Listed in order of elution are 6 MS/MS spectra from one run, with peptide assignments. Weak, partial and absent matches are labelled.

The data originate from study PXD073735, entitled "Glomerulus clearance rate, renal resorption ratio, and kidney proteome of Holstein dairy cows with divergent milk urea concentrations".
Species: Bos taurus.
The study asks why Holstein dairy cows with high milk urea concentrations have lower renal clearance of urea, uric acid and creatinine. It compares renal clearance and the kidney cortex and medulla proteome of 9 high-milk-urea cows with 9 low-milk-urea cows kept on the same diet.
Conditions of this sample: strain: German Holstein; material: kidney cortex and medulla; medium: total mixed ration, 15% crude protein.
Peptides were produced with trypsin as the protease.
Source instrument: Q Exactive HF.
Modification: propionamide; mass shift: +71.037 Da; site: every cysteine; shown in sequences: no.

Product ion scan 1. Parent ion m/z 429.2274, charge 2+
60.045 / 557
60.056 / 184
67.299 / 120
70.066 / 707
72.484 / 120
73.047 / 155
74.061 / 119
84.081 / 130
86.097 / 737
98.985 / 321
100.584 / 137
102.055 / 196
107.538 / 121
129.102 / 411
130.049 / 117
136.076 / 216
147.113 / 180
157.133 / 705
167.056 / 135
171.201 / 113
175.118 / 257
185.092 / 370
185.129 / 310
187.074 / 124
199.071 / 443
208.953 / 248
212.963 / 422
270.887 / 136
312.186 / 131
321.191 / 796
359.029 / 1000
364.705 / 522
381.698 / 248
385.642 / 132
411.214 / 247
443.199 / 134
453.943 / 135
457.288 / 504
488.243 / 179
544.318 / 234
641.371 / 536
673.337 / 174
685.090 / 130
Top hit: (ac)-SSPSPGKR
Reliability: fairly high
Chemical formula: C35H60N12O13
Mass error: -0.0 ppm
Backbone bonds with an ion: 5 of 7
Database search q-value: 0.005
Observed mass: 856.440 Da
Residues whose order the peaks leave open: P5-K7
What each peak is:
- 175.118: y1
- 457.288: y4
- 544.318: y5
- 641.371: y6
- 321.191: y6 2+
- 364.705: y7 2+
- 130.049: b1
- 312.186: y6-H2O 2+
- 199.071: b2-H2O
- 102.055: a1
- 60.045: imm(S)
- 70.066: imm(P)
- 84.081: imm(K-NH3)

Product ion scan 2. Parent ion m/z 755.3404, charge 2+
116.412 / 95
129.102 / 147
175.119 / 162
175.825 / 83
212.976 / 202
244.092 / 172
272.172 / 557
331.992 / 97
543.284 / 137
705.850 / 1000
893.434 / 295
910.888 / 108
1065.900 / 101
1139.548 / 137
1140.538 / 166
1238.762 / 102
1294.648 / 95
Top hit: no reliable match
Observed mass: 1508.666 Da

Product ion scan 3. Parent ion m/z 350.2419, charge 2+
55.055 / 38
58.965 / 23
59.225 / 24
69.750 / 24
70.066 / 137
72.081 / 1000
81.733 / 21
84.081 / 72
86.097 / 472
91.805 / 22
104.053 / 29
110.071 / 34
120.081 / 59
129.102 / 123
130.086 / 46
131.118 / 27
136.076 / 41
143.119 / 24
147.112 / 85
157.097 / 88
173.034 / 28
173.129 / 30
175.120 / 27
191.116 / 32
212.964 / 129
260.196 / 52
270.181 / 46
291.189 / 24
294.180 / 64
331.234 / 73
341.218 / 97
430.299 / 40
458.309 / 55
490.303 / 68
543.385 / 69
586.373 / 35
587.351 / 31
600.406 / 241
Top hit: VGLVALK
Reliability: fairly high
Chemical formula: C33H62N8O8
Mass error: +0.3 ppm
Backbone bonds with an ion: 6 of 6
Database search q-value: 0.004
Observed mass: 698.469 Da
Residues whose order the peaks leave open: none
What each peak is:
- 147.112: y1
- 260.196: y2
- 331.234: y3
- 430.299: y4
- 543.385: y5
- 600.406: y6
- 157.097: b2
- 270.181: b3
- 130.086: y1-NH3
- 129.102: a2
- 341.218: int GLVA
- 72.081: imm(V)
- 84.081: imm(K-NH3)
- 86.097: imm(L/I)

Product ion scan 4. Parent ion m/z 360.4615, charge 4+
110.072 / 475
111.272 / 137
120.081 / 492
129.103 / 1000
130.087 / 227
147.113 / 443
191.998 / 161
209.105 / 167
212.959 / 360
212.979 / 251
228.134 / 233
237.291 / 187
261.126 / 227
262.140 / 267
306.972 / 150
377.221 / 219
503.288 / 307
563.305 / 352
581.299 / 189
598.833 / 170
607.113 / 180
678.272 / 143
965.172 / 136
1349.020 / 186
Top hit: unknown
Observed mass: 1437.817 Da

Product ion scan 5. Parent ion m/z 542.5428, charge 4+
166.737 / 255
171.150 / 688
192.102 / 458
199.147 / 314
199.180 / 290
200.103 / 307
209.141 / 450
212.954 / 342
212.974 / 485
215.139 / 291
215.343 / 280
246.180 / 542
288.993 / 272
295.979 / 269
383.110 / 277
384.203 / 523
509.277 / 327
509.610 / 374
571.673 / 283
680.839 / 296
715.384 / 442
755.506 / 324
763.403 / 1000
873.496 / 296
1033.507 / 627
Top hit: no peptide assigned
Observed mass: 2166.142 Da

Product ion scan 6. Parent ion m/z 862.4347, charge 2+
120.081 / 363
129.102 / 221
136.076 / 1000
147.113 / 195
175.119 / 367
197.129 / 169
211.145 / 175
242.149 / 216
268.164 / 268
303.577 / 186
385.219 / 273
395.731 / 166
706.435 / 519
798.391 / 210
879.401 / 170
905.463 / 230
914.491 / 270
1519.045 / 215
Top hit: no confident match
Observed mass: 1722.855 Da